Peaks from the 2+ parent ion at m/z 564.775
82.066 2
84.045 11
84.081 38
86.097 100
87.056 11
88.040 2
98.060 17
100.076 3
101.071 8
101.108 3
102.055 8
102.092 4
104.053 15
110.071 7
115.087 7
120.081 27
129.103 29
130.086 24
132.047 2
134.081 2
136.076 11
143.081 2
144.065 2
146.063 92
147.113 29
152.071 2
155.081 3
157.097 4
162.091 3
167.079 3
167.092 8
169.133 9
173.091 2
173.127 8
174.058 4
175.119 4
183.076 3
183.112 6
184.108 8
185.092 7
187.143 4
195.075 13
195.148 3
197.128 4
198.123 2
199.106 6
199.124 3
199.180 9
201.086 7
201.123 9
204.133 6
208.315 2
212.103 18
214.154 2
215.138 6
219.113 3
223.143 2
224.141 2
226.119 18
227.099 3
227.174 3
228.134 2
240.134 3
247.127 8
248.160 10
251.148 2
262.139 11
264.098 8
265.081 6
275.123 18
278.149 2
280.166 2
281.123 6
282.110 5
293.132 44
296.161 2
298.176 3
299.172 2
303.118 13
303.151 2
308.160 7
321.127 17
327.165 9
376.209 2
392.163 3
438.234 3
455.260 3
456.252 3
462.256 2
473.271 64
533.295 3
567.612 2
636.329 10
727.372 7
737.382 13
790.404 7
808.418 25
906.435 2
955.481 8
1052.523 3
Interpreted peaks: 146.063 = a1 | 473.271 = y4 | 293.132 = a2 | 84.081 = Imm-K-NH3 | 147.113 = y1 | 129.103 = y1-H2O | 120.081 = Imm-F | 808.418 = y7 | 130.086 = y1-NH3 | 226.119 = int. PQ | 321.127 = b2 | 104.053 = Imm-M | 303.118 = b2-H2O | 737.382 = y6 | 136.076 = Imm-Y | 84.045 = Imm-Q-NH3 | 636.329 = y5 | 248.160 = y2 | 327.165 = int. PQT | 101.071 = Imm-Q | 955.481 = y8 | 790.404 = y7-H2O | 174.058 = b1 | 155.081 = int. AT-H2O | 219.113 = int. FA | 392.163 = b3 | 455.260 = y4-H2O | 101.108 = Imm-K | 228.134 = y4-H2O^2+ | 173.091 = int. AT | 198.123 = int. PQ-CO
Peptide call: [Delta:H(2)C(2)]-M[Oxidation]FATYPQTK
Est. probability: 0.90
Next best: none found
Mods: an acetaldehyde adduct on the N-terminus and oxidation on M1
Calculated monoisotopic mass: 1127.5321 Da
Share of listed intensity explained: 55%

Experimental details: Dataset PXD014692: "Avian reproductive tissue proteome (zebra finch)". The biological material was derived from Taeniopygia guttata. Gonads dounced in RIPA buffer, 150 µg protein run on NuPAGE gel, 4 molecular-weight fractions per sample, in-gel trypsin digestion, StageTip desalting; EASY-nLC 1200 C18 215-min gradient, Q Exactive HF Top20 DDA, MaxQuant LFQ. Sample details: run type: fraction series; extract: RIPA buffer protein extract, SDS-PAGE in-gel tryptic digest. The protease here was trypsin. The fragments were produced by HCD.